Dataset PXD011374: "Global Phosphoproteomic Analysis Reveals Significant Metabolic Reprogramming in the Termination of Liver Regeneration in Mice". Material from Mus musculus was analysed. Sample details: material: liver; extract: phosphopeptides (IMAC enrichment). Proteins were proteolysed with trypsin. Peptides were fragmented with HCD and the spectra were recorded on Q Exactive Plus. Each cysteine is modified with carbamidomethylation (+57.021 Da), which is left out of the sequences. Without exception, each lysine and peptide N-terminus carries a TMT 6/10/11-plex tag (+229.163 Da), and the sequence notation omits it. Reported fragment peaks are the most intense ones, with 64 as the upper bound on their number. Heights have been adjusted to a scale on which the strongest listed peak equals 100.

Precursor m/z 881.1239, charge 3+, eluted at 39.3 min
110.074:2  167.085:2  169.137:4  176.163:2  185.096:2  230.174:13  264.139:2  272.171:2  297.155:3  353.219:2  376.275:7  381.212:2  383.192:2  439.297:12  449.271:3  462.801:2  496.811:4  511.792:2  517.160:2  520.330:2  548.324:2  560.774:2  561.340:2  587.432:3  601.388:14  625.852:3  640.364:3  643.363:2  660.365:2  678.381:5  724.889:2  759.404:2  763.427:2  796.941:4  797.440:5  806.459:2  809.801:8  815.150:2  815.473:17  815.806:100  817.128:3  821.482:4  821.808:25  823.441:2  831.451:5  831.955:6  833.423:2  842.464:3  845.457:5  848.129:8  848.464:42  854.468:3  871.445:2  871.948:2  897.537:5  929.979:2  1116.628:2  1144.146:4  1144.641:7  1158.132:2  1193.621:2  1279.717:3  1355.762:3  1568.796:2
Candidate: KVELS[Phospho]ES[Phospho]EEDKGSK (confidence 99%)
Modifications: phosphorylation on S5 and phosphorylation on S7; Molecular formula: C96[13C]16H191N21[15N]4O42P2; Error: +1.0 ppm; Explained intensity: 20%; Bonds covered: 8 of 13; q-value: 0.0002; Residues the ladder does not order: V2-S5, E6-S7, G12-S13
Peak assignments:
110.074:2 [unknown]  167.085:2 [unknown]  169.137:4 [unknown]  176.163:2 [unknown]  185.096:2 [unknown]  230.174:13 [unknown]  264.139:2 [unknown]  272.171:2 [unknown]  297.155:3 [unknown]  353.219:2 [unknown]  376.275:7 [y1]  381.212:2 [unknown]  383.192:2 [unknown]  439.297:12 [y4++]  449.271:3 [unknown]  462.801:2 [unknown]  496.811:4 [y5++]  511.792:2 [unknown]  517.160:2 [unknown]  520.330:2 [y3]  548.324:2 [b5++]  560.774:2 [unknown]  561.340:2 [y6++]  587.432:3 [b1]  601.388:14 [unknown]  625.852:3 [y7++]  640.364:3 [unknown]  643.363:2 [unknown]  660.365:2 [y8-H3PO4++]  678.381:5 [unknown]  724.889:2 [y9-H3PO4++]  759.404:2 [unknown]  763.427:2 [unknown]  796.941:4 [unknown]  797.440:5 [unknown]  806.459:2 [unknown]  809.801:8 [unknown]  815.150:2 [unknown]  815.473:17 [unknown]  815.806:100 [unknown]  817.128:3 [unknown]  821.482:4 [unknown]  821.808:25 [unknown]  823.441:2 [unknown]  831.451:5 [unknown]  831.955:6 [unknown]  833.423:2 [unknown]  842.464:3 [unknown]  845.457:5 [unknown]  848.129:8 [unknown]  848.464:42 [prec-H3PO4+++]  854.468:3 [unknown]  871.445:2 [unknown]  871.948:2 [unknown]  897.537:5 [unknown]  929.979:2 [unknown]  1116.628:2 [unknown]  1144.146:4 [unknown]  1144.641:7 [unknown]  1158.132:2 [unknown]  1193.621:2 [unknown]  1279.717:3 [unknown]  1355.762:3 [unknown]  1568.796:2 [unknown]